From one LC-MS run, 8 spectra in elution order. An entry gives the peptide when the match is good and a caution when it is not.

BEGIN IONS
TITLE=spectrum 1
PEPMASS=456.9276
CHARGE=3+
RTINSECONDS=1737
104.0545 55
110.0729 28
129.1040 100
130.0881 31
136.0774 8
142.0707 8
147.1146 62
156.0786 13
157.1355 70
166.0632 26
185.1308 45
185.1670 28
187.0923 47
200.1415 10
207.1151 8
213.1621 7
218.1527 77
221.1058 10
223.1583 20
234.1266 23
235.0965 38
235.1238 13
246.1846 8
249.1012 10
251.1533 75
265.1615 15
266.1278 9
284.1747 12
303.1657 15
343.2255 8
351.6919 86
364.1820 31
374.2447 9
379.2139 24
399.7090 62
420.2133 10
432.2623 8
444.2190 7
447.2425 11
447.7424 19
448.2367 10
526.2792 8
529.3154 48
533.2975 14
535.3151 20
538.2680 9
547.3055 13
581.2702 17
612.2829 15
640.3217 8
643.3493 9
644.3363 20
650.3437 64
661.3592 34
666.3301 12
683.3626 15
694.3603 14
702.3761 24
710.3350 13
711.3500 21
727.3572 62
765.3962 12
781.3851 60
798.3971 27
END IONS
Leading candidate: REYYVKPSVAR at M+1
Confidence: 55%
Matched peaks: 136.0774 is imm. Y, 265.1615 is y(5)(2+), 432.2623 is y(4), 529.3154 is y(5), 533.2975 is y(9)-NH3(2+), 612.2829 is b(4), 683.3626 is a(5), 711.3500 is b(5)

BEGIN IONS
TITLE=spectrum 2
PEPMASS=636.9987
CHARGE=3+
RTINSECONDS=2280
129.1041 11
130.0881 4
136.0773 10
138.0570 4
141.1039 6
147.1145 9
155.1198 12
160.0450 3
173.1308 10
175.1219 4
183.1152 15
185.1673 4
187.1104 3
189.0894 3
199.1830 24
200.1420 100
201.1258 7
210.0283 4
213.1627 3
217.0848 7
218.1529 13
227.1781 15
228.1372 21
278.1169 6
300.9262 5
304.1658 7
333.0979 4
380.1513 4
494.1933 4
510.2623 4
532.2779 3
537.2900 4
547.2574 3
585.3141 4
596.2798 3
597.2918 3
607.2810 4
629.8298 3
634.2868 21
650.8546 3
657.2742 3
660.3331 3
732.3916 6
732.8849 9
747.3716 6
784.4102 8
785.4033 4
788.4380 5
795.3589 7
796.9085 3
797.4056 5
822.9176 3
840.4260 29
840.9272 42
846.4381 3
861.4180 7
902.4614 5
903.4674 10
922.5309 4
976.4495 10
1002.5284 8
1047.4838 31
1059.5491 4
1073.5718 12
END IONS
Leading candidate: NISEYNLAVDKQNAEAK at M+2
Confidence: 99%
Modifications: none
Formula: C81H131N23O30
Matched peaks: 129.1041 is y(1)-H2O, 130.0881 is y(1)-NH3, 136.0773 is imm. Y, 147.1145 is y(1), 189.0894 is int. SE-CO, 200.1420 is a(2), 201.1258 is y(2)-NH3, 217.0848 is int. SE, 218.1529 is y(2), 228.1372 is b(2), 278.1169 is int. YN, 380.1513 is int. SEY, 494.1933 is int. SEYN, 532.2779 is y(5), 537.2900 is y(10)(2+), 585.3141 is y(11)-NH3(2+), 607.2810 is b(5), 650.8546 is y(12)(2+), 660.3331 is y(6), 732.3916 is y(13)(2+), 788.4380 is y(7), 796.9085 is y(14)(2+), 797.4056 is y(14)(2+) iso1, 840.4260 is y(15)(2+), 840.9272 is y(15)(2+) iso1, 903.4674 is y(8), 1002.5284 is y(9), 1073.5718 is y(10)

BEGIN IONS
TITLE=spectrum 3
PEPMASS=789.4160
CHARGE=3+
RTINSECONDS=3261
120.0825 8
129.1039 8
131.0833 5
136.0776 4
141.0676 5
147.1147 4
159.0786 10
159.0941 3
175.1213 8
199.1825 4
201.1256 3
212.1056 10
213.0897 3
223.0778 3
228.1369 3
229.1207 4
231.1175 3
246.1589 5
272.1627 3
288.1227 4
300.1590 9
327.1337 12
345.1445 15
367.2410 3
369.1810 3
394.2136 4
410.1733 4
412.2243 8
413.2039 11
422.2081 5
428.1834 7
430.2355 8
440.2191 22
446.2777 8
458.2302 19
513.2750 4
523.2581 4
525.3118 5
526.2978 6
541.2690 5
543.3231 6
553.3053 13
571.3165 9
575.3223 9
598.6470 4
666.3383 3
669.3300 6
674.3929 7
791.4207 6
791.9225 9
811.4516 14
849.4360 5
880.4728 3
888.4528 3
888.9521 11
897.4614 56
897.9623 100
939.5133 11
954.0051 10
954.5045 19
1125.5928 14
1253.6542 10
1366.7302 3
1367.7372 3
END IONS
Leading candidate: GTADLLPDNTLQWQHVESIAR at M+2
Confidence: 99%
Modifications: none
Formula: C103H162N30O34
Matched peaks: 131.0833 is a(2), 141.0676 is b(2)-H2O, 159.0786 is b(2), 159.0941 is imm. W, 175.1213 is y(1), 201.1256 is int. SI, 212.1056 is b(3)-H2O, 213.0897 is int. PD, 229.1207 is int. DL, 246.1589 is y(2), 272.1627 is int. SIA, 288.1227 is int. TAD, 300.1590 is int. ADL, 327.1337 is b(4)-H2O, 345.1445 is b(4), 428.1834 is int. PDNT, 430.2355 is a(5), 440.2191 is b(5)-H2O, 446.2777 is y(4), 458.2302 is b(5), 541.2690 is int. PDNTL, 543.3231 is a(6), 553.3053 is b(6)-H2O, 571.3165 is b(6), 575.3223 is y(5), 669.3300 is int. PDNTLQ, 674.3929 is y(6), 791.4207 is y(13)(2+), 791.9225 is y(13)(2+) iso1, 811.4516 is y(7), 888.4528 is y(15)-H2O(2+), 888.9521 is y(15)-NH3(2+), 897.4614 is y(15)(2+), 897.9623 is y(15)(2+) iso1, 939.5133 is y(8), 954.0051 is y(16)(2+), 954.5045 is y(16)(2+) iso1, 1125.5928 is y(9), 1253.6542 is y(10), 1366.7302 is y(11), 1367.7372 is y(11) iso1

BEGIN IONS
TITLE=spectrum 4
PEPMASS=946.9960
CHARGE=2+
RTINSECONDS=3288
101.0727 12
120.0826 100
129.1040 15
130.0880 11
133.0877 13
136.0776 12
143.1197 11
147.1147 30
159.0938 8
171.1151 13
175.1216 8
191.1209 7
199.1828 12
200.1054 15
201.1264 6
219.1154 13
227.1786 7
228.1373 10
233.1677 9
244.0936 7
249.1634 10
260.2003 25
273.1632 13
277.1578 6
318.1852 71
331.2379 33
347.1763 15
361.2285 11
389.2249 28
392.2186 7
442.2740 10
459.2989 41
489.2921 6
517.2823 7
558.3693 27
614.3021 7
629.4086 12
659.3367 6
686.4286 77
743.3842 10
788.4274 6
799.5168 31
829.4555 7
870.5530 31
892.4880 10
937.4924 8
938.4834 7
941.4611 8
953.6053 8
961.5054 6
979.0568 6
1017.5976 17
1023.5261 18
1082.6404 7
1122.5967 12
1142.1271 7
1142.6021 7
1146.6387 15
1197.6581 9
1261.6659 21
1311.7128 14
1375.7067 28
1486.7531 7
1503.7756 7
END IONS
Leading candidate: GLFAQNDEM(ox)ALGAVQALK at M+1
Confidence: 99%
Modifications: oxidation on M9
Formula: C82H134N22O27S
Matched peaks: 101.0727 is imm. Q, 120.0826 is imm. F, 129.1040 is y(1)-H2O, 130.0880 is y(1)-NH3, 143.1197 is a(2), 147.1147 is y(1), 171.1151 is b(2), 191.1209 is int. FA-CO, 200.1054 is int. AQ, 219.1154 is int. FA, 228.1373 is int. VQ, 260.2003 is y(2), 318.1852 is b(3), 331.2379 is y(3), 347.1763 is int. FAQ, 361.2285 is a(4), 389.2249 is b(4), 442.2740 is y(4)-NH3, 459.2989 is y(4), 489.2921 is a(5), 517.2823 is b(5), 558.3693 is y(5), 614.3021 is b(6)-NH3, 629.4086 is y(6), 686.4286 is y(7), 743.3842 is y(14)-H2O(2+), 799.5168 is y(8), 870.5530 is y(9), 937.4924 is parent-H2O(2+), 1017.5976 is y(10), 1082.6404 is y(11)-CH4SO, 1146.6387 is y(11), 1197.6581 is y(12)-CH4SO, 1261.6659 is y(12), 1311.7128 is y(13)-CH4SO, 1375.7067 is y(13), 1486.7531 is y(14)-NH3, 1503.7756 is y(14)

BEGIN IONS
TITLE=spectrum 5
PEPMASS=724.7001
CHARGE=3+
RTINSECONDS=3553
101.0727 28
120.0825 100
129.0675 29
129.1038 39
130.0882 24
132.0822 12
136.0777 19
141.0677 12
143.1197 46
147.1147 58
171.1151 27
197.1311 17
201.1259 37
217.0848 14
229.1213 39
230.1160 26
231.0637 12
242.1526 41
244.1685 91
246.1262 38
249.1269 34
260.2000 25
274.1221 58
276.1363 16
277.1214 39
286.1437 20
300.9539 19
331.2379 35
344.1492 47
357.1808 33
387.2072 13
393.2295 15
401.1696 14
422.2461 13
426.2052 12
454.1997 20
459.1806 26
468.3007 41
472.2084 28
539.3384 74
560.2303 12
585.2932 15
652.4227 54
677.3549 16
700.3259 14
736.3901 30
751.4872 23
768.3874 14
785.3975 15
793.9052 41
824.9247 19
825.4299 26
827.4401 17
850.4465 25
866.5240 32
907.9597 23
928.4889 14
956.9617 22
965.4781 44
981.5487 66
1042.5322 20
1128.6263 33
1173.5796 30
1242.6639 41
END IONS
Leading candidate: AGLDDLDTQNFDDVIAHAIK at M+1
Confidence: 99%
Modifications: none
Formula: C94H147N25O34
Matched peaks: 101.0727 is a(2), 120.0825 is imm. F, 129.0675 is b(2), 129.1038 is y(1)-H2O, 130.0882 is y(1)-NH3, 143.1197 is int. GL-CO, 147.1147 is y(1), 171.1151 is int. GL, 201.1259 is int. LD-CO, 217.0848 is int. DT, 229.1213 is int. LD, 230.1160 is int. TQ, 231.0637 is int. DD, 242.1526 is b(3), 260.2000 is y(2), 286.1437 is int. GLD, 331.2379 is y(3), 344.1492 is int. LDD, 357.1808 is b(4), 393.2295 is int. IAHA, 401.1696 is int. GLDD, 454.1997 is b(5)-H2O, 459.1806 is int. DDLD, 468.3007 is y(4), 472.2084 is b(5), 539.3384 is y(5), 585.2932 is b(6), 652.4227 is y(6), 677.3549 is y(12)-NH3(2+), 700.3259 is b(7), 736.3901 is y(13)(2+), 751.4872 is y(7), 785.3975 is y(14)-NH3(2+), 793.9052 is y(14)(2+), 850.4465 is y(15)(2+), 866.5240 is y(8), 907.9597 is y(16)(2+), 956.9617 is y(17)-NH3(2+), 965.4781 is y(17)(2+), 981.5487 is y(9), 1128.6263 is y(10), 1242.6639 is y(11)

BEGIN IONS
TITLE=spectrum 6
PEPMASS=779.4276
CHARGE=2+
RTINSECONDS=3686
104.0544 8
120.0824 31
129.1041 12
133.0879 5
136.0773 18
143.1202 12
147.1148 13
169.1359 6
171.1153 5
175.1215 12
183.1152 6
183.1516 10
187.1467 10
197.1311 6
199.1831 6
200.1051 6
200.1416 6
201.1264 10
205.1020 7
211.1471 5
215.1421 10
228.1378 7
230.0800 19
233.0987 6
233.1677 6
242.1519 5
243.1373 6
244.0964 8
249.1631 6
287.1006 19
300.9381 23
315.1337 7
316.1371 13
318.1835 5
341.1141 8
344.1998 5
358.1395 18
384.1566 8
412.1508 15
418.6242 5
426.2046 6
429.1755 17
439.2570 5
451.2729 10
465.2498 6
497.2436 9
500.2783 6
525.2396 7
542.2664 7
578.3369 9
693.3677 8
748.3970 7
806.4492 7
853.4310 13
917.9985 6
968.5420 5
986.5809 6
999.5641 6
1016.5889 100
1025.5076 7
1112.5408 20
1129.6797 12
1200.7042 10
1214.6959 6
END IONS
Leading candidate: NDGAALPILDLNGFK
Confidence: 75%
Matched peaks: 120.0824 is imm. F, 129.1041 is y(1)-H2O, 147.1148 is y(1), 183.1516 is int. LP-CO, 200.1051 is int. GAA, 200.1416 is int. LN-CO, 211.1471 is int. LP, 228.1378 is int. LN, 230.0800 is b(2), 244.0964 is int. DGA, 287.1006 is b(3), 315.1337 is int. DGAA, 341.1141 is b(4)-NH3, 358.1395 is b(4), 412.1508 is b(5)-NH3, 429.1755 is b(5), 439.2570 is int. PILD, 451.2729 is y(8)-H2O(2+), 465.2498 is y(4), 500.2783 is y(9)-NH3(2+), 525.2396 is b(6)-NH3, 542.2664 is b(6), 578.3369 is y(5), 693.3677 is y(6), 806.4492 is y(7), 999.5641 is y(9)-NH3, 1016.5889 is y(9), 1129.6797 is y(10), 1200.7042 is y(11)

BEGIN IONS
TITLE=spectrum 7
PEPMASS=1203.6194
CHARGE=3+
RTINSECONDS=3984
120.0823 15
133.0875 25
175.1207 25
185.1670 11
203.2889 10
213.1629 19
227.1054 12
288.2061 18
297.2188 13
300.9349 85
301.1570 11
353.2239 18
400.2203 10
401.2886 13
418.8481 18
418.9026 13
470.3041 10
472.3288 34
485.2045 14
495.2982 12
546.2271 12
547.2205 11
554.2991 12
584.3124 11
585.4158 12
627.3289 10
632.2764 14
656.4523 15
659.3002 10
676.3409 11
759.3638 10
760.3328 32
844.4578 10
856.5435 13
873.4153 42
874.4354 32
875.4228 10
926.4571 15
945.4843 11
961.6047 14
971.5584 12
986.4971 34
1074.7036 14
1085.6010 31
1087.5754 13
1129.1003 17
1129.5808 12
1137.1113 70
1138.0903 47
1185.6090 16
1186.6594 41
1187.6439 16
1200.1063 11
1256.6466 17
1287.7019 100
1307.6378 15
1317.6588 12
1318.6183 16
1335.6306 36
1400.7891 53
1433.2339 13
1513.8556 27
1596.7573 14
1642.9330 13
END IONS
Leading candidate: LNDAYVGM(ox)NDIIPESGNFQLITTNDAEALALLR at M+1
Confidence: 85%
Modifications: oxidation on M8
Formula: C157H251N41O54S
Matched peaks: 120.0823 is imm. F, 175.1207 is y(1), 227.1054 is int. PE, 288.2061 is y(2), 401.2886 is y(3), 472.3288 is y(4), 485.2045 is int. PESGN, 585.4158 is y(5), 632.2764 is int. PESGNF, 656.4523 is y(6), 659.3002 is b(6)-NH3, 676.3409 is b(6), 856.5435 is y(8), 971.5584 is y(9), 1085.6010 is y(10), 1137.1113 is y(21)(2+), 1186.6594 is y(11), 1287.7019 is y(12), 1307.6378 is a(12), 1318.6183 is b(12)-NH3, 1335.6306 is b(12), 1400.7891 is y(13), 1513.8556 is y(14)

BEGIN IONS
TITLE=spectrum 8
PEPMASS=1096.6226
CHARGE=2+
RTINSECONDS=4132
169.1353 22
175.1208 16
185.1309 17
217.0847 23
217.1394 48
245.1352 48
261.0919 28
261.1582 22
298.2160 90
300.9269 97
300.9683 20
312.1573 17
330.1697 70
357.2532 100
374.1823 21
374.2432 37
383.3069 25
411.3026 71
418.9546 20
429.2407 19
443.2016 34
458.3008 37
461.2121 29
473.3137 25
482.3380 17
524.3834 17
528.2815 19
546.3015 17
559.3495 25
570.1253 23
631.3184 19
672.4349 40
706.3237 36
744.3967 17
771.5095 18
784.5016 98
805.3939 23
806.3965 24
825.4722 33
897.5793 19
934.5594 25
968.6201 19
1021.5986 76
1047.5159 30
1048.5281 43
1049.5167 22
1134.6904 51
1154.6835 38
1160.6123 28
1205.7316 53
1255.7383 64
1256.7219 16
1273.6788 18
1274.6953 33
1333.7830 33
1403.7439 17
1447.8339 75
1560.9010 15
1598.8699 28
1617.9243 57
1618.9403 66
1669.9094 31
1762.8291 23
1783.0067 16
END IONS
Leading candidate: IMESLGLNQAISYVLTTPLK at M+1
Confidence: 99%
Modifications: none
Formula: C99H167N23O30S
Matched peaks: 217.1394 is a(2), 245.1352 is b(2), 312.1573 is int. ESL-H2O, 330.1697 is int. ESL, 357.2532 is y(3), 374.1823 is b(3), 443.2016 is b(4)-H2O, 458.3008 is y(4), 461.2121 is b(4), 559.3495 is y(5), 631.3184 is b(6), 672.4349 is y(6), 744.3967 is b(7), 771.5095 is y(7), 934.5594 is y(8), 1021.5986 is y(9), 1134.6904 is y(10), 1205.7316 is y(11), 1333.7830 is y(12), 1447.8339 is y(13), 1560.9010 is y(14), 1617.9243 is y(15), 1618.9403 is y(15) iso1

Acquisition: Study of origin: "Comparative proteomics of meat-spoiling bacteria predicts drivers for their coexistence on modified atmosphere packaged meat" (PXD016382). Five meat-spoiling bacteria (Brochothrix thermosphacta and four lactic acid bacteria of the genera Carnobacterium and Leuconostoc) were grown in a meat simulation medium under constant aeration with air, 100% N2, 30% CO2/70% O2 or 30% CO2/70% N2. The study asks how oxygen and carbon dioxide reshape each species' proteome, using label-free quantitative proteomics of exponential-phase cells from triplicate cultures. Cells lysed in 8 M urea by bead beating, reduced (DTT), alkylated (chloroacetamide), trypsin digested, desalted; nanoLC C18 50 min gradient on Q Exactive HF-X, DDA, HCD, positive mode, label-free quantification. Sample details: material: bacterial cells; medium: meat simulation medium; time: exponential growth phase. The protease here was trypsin. Instrument: Q Exactive HF-X, HCD.